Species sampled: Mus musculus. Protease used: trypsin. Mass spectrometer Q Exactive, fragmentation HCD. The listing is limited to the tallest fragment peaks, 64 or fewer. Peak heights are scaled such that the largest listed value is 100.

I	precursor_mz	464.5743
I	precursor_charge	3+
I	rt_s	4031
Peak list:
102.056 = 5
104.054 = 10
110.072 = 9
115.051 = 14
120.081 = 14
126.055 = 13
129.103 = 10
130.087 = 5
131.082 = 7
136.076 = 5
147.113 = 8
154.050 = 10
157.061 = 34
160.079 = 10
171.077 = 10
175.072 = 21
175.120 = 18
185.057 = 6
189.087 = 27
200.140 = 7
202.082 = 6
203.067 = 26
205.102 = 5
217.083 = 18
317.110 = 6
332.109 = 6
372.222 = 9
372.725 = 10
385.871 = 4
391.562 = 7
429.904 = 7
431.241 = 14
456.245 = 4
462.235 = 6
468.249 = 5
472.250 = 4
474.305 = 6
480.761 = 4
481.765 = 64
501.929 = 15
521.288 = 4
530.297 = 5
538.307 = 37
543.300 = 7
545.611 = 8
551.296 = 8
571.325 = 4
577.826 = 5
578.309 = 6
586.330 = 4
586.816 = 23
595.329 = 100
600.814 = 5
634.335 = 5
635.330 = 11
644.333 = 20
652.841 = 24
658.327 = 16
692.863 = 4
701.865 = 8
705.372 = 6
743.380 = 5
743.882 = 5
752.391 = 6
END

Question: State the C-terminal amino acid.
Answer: R, that is, arginine.

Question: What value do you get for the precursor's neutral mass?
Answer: Computed: 1390.701 Da. Method: (m/z − 1.00728) × 3.

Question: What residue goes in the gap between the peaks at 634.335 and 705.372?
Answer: That is a gap of 71.037, so it matches alanine (A) (residue mass 71.037).

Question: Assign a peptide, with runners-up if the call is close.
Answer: SDNLTRAC[+57.0215]SLVR
Confidence: 0.99

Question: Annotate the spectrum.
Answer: y10(2+) (595.329), y8(2+) (481.765), y9(2+) (538.307), b2 (203.067), y11(2+) (652.841), y10-NH3(2+) (586.816), a2 (175.072), y11-NH3(2+) (644.333), y1 (175.120), y7(2+) (431.241), b3 (317.110), y4 (474.305), b2-H2O (185.057), y6 (705.372), y5 (634.335)

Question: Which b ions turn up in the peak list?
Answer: b2 and b3.

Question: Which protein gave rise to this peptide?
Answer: Omega-amidase NIT2 (Nit2, Q9JHW2), residues 18 to 29.

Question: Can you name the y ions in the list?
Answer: y1, y4, y5, y6, y7, y8, y9, y10 and y11.

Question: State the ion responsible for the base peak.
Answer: For m/z 595.329, the assignment is y10(2+): the last 10 residues (NLTRACSLVR), charge 2+.